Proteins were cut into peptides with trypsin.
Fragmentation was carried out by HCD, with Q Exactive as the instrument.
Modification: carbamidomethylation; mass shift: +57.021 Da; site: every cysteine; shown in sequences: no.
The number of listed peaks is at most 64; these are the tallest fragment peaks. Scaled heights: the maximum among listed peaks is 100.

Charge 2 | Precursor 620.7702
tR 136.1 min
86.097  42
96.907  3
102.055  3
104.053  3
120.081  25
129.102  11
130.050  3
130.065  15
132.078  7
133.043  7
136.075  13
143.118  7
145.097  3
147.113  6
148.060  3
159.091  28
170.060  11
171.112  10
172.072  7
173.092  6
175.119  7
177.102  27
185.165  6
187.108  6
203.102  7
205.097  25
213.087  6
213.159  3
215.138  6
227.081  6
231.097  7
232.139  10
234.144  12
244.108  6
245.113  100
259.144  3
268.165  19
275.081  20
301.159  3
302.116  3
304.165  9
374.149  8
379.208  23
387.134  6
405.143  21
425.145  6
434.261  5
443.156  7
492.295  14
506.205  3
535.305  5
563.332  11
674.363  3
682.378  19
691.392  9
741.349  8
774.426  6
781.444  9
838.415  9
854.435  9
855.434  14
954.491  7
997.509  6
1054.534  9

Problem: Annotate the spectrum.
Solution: imm. E at 102.055; imm. M at 104.053; imm. F at 120.081; y1-H2O at 130.050; imm. C(cam) at 133.043; y1 at 148.060; a2 at 177.102; b2 at 205.097; y2 at 245.113; b3 at 304.165; int. VNC at 374.149; y3-H2O at 387.134; y3 at 405.143

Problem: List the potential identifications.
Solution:
1) GFVSTMVNCPE - 0.98

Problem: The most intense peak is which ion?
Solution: At m/z 245.113: y2, corresponding to the last 2 residues (PE), charge 1+.